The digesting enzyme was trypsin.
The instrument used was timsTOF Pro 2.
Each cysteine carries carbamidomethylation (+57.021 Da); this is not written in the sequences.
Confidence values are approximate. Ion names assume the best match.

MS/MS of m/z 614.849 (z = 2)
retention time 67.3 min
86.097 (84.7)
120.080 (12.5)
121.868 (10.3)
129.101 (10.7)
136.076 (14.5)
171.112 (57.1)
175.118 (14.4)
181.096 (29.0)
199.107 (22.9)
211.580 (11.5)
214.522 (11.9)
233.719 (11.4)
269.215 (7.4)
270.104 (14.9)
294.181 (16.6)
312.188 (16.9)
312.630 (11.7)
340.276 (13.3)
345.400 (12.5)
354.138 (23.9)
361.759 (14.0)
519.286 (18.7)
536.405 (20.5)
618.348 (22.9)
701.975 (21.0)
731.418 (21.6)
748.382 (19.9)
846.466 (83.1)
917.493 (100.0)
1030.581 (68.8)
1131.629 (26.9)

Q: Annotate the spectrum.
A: 175.118: y1 +R, 519.286: y5, 618.348: y6 +V, 846.466: y8 +DL, 917.493: y9 +A, 1030.581: y10 +L, 1131.629: y11 +T, 199.107: b2 +PT, 312.188: b3 +L, 181.096: b2-H2O, 294.181: b3-H2O, 171.112: a2, 86.097: immonium L/I

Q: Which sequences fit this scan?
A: PTLADLVISGSR
Match probability: 0.99
Next best: -

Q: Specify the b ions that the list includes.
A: b2 and b3.